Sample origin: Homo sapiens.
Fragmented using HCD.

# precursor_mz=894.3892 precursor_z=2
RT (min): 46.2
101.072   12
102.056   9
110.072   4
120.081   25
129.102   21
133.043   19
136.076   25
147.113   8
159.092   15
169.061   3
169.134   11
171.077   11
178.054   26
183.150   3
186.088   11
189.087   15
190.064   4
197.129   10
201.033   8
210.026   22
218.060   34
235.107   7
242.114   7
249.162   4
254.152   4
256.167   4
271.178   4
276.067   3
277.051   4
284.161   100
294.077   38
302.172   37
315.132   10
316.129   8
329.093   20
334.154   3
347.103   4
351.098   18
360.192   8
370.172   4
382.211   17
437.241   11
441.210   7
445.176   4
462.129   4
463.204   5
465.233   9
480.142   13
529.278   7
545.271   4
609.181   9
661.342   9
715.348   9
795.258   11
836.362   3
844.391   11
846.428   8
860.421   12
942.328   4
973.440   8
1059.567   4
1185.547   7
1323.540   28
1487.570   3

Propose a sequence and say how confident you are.
STIYPVGQFWEEGC(cam)D
Match confidence: 99%
Alternative assignments: nothing close

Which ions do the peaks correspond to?
101.072 [imm Q], 102.056 [imm E], 120.081 [imm F], 133.043 [imm C(cam)], 136.076 [imm Y], 159.092 [imm W], 169.134 [PV-CO internal], 171.077 [b2-H2O], 186.088 [GQ internal], 189.087 [b2], 190.064 [GC(cam)-CO internal], 197.129 [PV internal], 218.060 [GC(cam) internal], 254.152 [PVG internal], 276.067 [y2-H2O], 284.161 [b3-H2O], 294.077 [y2], 302.172 [b3], 316.129 [WE internal], 329.093 [EGC(cam)-H2O internal], 334.154 [FW internal], 347.103 [EGC(cam) internal], 351.098 [y3], 360.192 [YPV internal], 382.211 [PVGQ internal], 437.241 [a4], 445.176 [WEE internal], 462.129 [y4-H2O], 465.233 [b4], 480.142 [y4], 529.278 [PVGQF internal], 609.181 [y5], 795.258 [y6], 846.428 [b8], 942.328 [y7], 1323.540 [y11]